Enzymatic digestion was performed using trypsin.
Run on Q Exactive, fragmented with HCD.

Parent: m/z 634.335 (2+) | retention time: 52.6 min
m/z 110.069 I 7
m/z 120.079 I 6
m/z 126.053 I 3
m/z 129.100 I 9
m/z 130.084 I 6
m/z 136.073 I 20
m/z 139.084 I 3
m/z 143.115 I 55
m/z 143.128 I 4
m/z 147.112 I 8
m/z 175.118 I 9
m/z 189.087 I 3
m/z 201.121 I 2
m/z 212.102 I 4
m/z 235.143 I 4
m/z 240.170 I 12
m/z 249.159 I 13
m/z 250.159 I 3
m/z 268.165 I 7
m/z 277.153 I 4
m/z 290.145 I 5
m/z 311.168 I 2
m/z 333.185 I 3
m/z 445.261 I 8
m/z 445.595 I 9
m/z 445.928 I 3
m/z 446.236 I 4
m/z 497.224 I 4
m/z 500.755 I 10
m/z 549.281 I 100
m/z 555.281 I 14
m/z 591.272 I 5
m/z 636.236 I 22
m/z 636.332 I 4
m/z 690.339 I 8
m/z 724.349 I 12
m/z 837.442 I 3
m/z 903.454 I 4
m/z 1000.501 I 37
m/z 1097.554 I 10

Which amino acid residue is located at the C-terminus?
R, that is, arginine.

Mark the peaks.
143.115 a1; 175.118 y1; 212.102 PN internal; 240.170 a2; 268.165 b2; 311.168 PNV internal; 333.185 y3; 500.755 y9^2; 549.281 y10^2; 591.272 y5; 636.332 PPNVVE internal; 690.339 y6; 903.454 y8; 1000.501 y9; 1097.554 y10

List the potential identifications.
[+57.0215]-LPPNVVEESAR
Reliability: fairly high, 85%

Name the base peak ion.
It is y10^2 at m/z 549.281: the last 10 residues (PPNVVEESAR), charge 2+.

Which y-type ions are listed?
y1, y3, y5, y6, y8, y9 and y10.